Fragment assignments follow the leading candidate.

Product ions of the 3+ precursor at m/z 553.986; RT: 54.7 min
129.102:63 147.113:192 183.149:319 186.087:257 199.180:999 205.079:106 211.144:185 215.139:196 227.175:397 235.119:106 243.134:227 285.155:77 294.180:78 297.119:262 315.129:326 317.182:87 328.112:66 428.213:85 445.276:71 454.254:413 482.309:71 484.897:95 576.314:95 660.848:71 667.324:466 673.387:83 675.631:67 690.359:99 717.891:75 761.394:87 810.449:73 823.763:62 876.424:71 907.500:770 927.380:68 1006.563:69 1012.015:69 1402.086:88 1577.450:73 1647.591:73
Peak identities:
147.11 y1 +K
445.28 y4 +LNA
673.39 y6 +EV
810.45 y7 +H
907.50 y8 +P
454.25 y8²⁺
1006.56 y9 +V
660.85 y12²⁺ +EGQ
227.18 b2 +LL
129.10 y1-H2O
199.18 a2
186.09 GQ internal
215.14 IE-CO internal
235.12 PH internal
243.13 IE internal
285.16 GQV internal
297.12 EGQ-H2O internal
315.13 EGQ internal
428.21 IEGQ internal
576.31 PHEVL internal
690.36 PHEVLN internal
Peptide call: LLIEGQVPHEVLNAK (99%)
PTMs: none
Explained intensity: 69%
Bond coverage: 8 of 14
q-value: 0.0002
Protein's organism: Candidatus Thiodictyon

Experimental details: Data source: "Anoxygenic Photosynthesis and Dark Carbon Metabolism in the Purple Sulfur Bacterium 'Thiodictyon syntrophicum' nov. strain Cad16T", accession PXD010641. In terms of species, the sample is from Candidatus Thiodictyon syntrophicum str. Cad16. Cleaved with trypsin. Instrument used: Q Exactive. Fragmentation used: HCD.